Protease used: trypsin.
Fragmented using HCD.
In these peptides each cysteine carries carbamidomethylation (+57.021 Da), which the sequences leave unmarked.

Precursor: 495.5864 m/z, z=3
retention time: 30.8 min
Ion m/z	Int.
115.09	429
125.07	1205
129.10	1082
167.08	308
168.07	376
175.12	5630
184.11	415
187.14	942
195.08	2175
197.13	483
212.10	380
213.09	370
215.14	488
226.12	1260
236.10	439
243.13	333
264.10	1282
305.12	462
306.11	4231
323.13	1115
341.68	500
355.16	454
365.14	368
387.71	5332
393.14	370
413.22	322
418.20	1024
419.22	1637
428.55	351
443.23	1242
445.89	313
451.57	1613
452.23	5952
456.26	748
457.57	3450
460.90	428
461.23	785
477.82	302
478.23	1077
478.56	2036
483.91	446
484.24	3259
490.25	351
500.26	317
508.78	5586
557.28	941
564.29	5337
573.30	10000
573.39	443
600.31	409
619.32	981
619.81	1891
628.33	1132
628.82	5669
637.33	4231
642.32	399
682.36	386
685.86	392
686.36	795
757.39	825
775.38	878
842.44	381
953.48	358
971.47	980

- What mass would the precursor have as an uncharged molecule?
  Multiplying (m/z − 1.00728) by 3 gives a neutral mass of 1483.737 Da.

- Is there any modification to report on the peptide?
  No reportable modification.

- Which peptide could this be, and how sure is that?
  {"NPQELESIRQDR": "99%"}

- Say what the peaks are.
  573.30  y9++
452.23  y7++
628.82  y10-NH3++
175.12  y1+
508.78  y8++
564.29  y9-H2O++
387.71  y6++
637.33  y10++
457.57  y11+++
195.08  b2-NH3+
226.12  internal-PQ
443.23  y7-H2O++
628.33  y10-H2O++
323.13  b3-NH3+
418.20  y3+
557.28  y4-NH3+
757.39  y6-NH3+
215.14  internal-EL-CO
355.16  internal-PQE
184.11  a2+
212.10  b2+
243.13  internal-EL
500.26  y8-NH3++